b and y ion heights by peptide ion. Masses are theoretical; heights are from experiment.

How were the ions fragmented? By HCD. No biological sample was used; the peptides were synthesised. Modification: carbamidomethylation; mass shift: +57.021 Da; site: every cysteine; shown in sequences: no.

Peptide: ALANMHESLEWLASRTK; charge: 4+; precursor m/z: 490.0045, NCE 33
147.1128	2	y1
185.1284	16	b2
248.1605	2	y2
281.6690	5	y5(2+)
338.2110	7	y6(2+)
404.2616	2	y3
431.2507	5	y7(2+)
486.2563	1	y12(3+)
491.2936	25	y4
495.7720	1	y8(2+)
562.3307	100	y5
591.6298	5	y15(3+)
660.3513	3	y11(2+)
675.4148	42	y6
728.8808	7	y12(2+)
767.3505	1	b7
794.4011	3	y13(2+)
851.4225	2	y14(2+)
861.4941	15	y7
990.5367	3	y8
1096.5092	3	b10
1190.6528	2	y10
1319.6954	1	y11

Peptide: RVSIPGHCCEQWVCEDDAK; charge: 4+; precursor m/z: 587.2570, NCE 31
147.1128	8	y1
218.1499	10	y2
333.1768	6	y3
343.2088	3	b3
369.1422	6	y6(2+)
374.2166	2	b7(2+)
418.6764	4	y7(2+)
448.2038	6	y4
454.2320	3	b8(2+)
456.2929	24	b4
504.2274	4	b12(3+)
534.2473	7	b9(2+)
577.2464	11	y5
598.7686	29	b10(2+)
610.3671	2	b6
662.7979	100	b11(2+)
737.2770	70	y6
747.4260	5	b7
755.8375	20	b12(2+)
805.3718	4	b13(2+)
836.3455	16	y7
907.4567	2	b8
1022.4247	4	y8
1196.5299	1	b10
1324.5885	1	b11

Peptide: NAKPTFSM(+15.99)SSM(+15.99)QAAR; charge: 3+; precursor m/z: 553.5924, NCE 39
175.1190	88	y1
186.0873	27	b2
246.1561	38	y2
296.6472	8	y5(2+)
314.1823	15	b3
317.1932	63	y3
340.1632	7	y6(2+)
445.2518	100	y4
512.2827	30	b5
534.2449	17	b10(2+)
574.2472	5	y10(2+)
592.2872	42	y5
659.3511	33	b6
679.3192	42	y6
737.3448	5	y13(2+)
746.3832	27	b7
766.3512	72	y7
893.4186	8	b8
1000.4186	7	y9

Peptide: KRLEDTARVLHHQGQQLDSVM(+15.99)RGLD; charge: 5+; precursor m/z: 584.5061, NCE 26
134.0448	16	y1
247.1288	2	y2
304.1503	2	y3
353.6812	4	y6(2+)
397.1973	5	y7(2+)
460.2514	7	y4
486.2759	2	b12(3+)
511.2528	1	y9(2+)
528.9621	3	b13(3+)
547.9692	2	b14(3+)
575.2820	4	y10(2+)
590.6555	36	b15(3+)
607.2868	44	y5
633.3416	100	b16(3+)
642.3569	5	b5
660.3807	9	b11(2+)
671.0363	17	b17(3+)
706.3552	9	y6
709.3787	36	b18(3+)
728.9102	5	b12(2+)
738.3893	17	b19(3+)
793.3873	19	y7
885.4796	3	b15(2+)
908.4142	19	y8

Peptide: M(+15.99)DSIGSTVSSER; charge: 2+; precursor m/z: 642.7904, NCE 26
175.1190	3	y1
263.0696	44	b2
304.1616	2	y2
350.1017	21	b3
391.1936	5	y3
463.1857	8	b4
478.2256	18	y4
520.2072	4	b5
577.2940	8	y5
607.2392	2	b6
678.3417	13	y6
765.3737	17	y7
807.3553	1	b8
822.3952	100	y8
935.4792	25	y9
1022.5113	20	y10
1137.5382	4	y11

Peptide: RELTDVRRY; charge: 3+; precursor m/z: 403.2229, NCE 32
182.0812	5	y1
286.1510	5	b2
297.1795	100	y4(2+)
338.1823	3	y2
399.2350	4	b3
461.7589	2	y7(2+)
500.2827	3	b4
615.3097	44	b5

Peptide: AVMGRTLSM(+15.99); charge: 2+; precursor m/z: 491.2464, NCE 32
166.0532	30	y1
171.1128	29	b2
253.0853	18	y2
406.1937	2	y7(2+)
515.2759	4	b5
623.3181	2	y5
680.3396	44	y6
729.4076	9	b7
811.3801	100	y7
816.4396	6	b8
910.4485	2	y8

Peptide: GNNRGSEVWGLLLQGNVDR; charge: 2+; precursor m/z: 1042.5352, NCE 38
172.0717	11	b2
175.1190	100	y1
286.1146	2	b3
290.1459	11	y2
389.2143	7	y3
442.2157	22	b4
499.2372	2	b5
503.2572	7	y4
529.2441	9	b10(2+)
560.2787	20	y5
585.7861	9	b11(2+)
586.2692	6	b6
642.3282	2	b12(2+)
688.3373	17	y6
715.3118	33	b7
791.4102	2	b15(2+)
801.4213	17	y7
814.3802	15	b8
899.9816	5	y16(2+)
914.5054	17	y8
957.0031	2	y17(2+)
1000.4595	10	b9
1027.5895	11	y9
1057.4810	16	b10
1084.6110	40	y10
1170.5651	19	b11
1270.6902	38	y11
1283.6492	14	b12
1369.7587	24	y12
1396.7332	9	b13
1498.8013	7	y13
1524.7917	2	b14
1585.8333	2	y14
1642.8547	9	y15
1909.9515	5	b18